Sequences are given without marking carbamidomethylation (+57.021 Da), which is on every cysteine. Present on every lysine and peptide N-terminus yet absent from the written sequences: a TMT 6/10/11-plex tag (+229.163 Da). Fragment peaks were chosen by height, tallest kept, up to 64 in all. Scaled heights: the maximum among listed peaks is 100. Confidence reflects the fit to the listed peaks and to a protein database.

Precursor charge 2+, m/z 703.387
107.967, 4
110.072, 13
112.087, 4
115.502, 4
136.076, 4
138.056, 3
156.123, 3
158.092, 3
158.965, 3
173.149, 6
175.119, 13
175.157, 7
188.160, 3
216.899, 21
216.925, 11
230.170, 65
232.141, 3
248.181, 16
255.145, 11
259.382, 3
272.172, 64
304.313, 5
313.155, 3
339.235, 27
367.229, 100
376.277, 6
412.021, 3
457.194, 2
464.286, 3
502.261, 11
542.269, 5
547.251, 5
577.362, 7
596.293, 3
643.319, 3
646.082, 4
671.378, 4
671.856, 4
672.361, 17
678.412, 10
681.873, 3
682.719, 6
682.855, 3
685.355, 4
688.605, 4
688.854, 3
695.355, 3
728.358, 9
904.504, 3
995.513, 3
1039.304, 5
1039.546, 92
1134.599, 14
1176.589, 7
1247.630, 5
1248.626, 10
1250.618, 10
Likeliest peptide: HPLTPETEPR 0.99
Mods: only the fixed ones | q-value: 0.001 | Measured neutral mass: 1404.759 Da | Order not fixed by the main ion series: P5-E6, T7-E8
Peak labels:
107.967, 4 "unknown"
110.072, 13 "imm. H"
112.087, 4 "imm. R-NH3"
115.502, 4 "unknown"
136.076, 4 "unknown"
138.056, 3 "unknown"
156.123, 3 "unknown"
158.092, 3 "y1-NH3"
158.965, 3 "unknown"
173.149, 6 "unknown"
175.119, 13 "y1"
175.157, 7 "unknown"
188.160, 3 "unknown"
216.899, 21 "unknown"
216.925, 11 "unknown"
230.170, 65 "cleaved tag"
232.141, 3 "unknown"
248.181, 16 "unknown"
255.145, 11 "y2-NH3"
259.382, 3 "unknown"
272.172, 64 "y2"
304.313, 5 "unknown"
313.155, 3 "unknown"
339.235, 27 "a1"
367.229, 100 "b1"
376.277, 6 "unknown"
412.021, 3 "unknown"
457.194, 2 "internal PETE"
464.286, 3 "b2"
502.261, 11 "y4"
542.269, 5 "unknown"
547.251, 5 "unknown"
577.362, 7 "b3"
596.293, 3 "unknown"
643.319, 3 "unknown"
646.082, 4 "unknown"
671.378, 4 "unknown"
671.856, 4 "unknown"
672.361, 17 "unknown"
678.412, 10 "b4"
681.873, 3 "unknown"
682.719, 6 "unknown"
682.855, 3 "unknown"
685.355, 4 "unknown"
688.605, 4 "unknown"
688.854, 3 "unknown"
695.355, 3 "unknown"
728.358, 9 "y6"
904.504, 3 "b6"
995.513, 3 "unknown"
1039.304, 5 "unknown"
1039.546, 92 "y9"
1134.599, 14 "b8"
1176.589, 7 "unknown"
1247.630, 5 "unknown"
1248.626, 10 "unknown"
1250.618, 10 "unknown"

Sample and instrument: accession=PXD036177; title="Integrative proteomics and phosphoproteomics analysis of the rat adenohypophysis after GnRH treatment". The sample under study is from Rattus norvegicus. Recorded for this sample: material: adenohypophysis; multiplexed conditions: negative control and GnRH (gonadorelin) treated. The digestion used trypsin. The spectra come from Q Exactive HF, and fragmentation was by HCD.